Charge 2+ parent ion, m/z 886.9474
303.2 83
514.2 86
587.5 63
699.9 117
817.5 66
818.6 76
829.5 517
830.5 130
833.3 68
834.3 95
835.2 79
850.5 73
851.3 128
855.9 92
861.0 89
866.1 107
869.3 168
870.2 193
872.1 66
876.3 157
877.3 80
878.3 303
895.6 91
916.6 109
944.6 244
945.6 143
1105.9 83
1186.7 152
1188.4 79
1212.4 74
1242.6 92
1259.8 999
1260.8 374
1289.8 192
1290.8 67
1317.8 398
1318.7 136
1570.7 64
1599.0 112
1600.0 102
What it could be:
1. SGGGVRPGFEGGQMPLAR - 90%
Mods: none; Monoisotopic mass: 1771.8788 Da; Intensity explained: 65%; Observed mass: 1771.880 Da
Annotated peaks:
ion	m/z
y5	587.5
y8	829.5
y8+i	830.5
parent-H2O²⁺	878.3
a10	916.6
b10	944.6
b10+i	945.6
y10	1105.9
b13	1186.7
y12-NH3	1242.6
y12	1259.8
y12+i	1260.8
a14	1289.8
b14	1317.8
b14+i	1318.7
b17	1599.0
b17+i	1600.0

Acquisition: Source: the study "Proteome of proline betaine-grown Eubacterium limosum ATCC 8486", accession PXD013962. The sample was taken from Eubacterium limosum. The protease used was trypsin. Analysis was carried out on Orbitrap Fusion. MS2 resolution: low (0.5 m/z tolerance).